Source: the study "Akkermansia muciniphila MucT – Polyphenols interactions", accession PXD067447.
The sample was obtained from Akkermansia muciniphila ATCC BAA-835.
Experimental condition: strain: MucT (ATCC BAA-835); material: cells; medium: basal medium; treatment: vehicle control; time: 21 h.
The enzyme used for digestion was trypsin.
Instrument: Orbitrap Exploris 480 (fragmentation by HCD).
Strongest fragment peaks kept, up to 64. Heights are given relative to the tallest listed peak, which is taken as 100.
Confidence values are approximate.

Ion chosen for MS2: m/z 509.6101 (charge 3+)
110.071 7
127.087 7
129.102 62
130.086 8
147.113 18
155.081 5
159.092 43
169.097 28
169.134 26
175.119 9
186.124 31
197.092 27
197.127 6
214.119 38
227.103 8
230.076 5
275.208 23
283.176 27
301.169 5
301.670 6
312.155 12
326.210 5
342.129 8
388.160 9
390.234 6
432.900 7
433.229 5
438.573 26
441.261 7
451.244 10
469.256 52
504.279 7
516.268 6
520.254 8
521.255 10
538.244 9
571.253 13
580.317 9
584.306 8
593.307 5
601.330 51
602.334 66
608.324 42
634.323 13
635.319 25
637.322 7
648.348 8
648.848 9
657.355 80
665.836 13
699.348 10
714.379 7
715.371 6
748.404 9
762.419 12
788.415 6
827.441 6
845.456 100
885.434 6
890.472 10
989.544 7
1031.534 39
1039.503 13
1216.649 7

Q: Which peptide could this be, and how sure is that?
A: VNPGKWPLNMDKK [very strong, 98%]

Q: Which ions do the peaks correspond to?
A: 127.087 (internal PG-CO) | 129.102 (y1-H2O) | 130.086 (y1-NH3) | 147.113 (y1) | 155.081 (internal PG) | 159.092 (Imm-W) | 186.124 (a2) | 197.092 (b2-NH3) | 214.119 (b2) | 275.208 (y2) | 283.176 (a3) | 390.234 (y3) | 438.573 (y11^3) | 469.256 (internal PGKW) | 516.268 (y8^2) | 571.253 (internal PLNMD) | 580.317 (y9^2) | 635.319 (y5) | 648.348 (y11-H2O^2) | 648.848 (y11-NH3^2) | 657.355 (y11^2) | 699.348 (internal PLNMDK) | 714.379 (y12^2) | 748.404 (y6) | 827.441 (y7-H2O) | 845.456 (y7) | 1031.534 (y8) | 1216.649 (y10)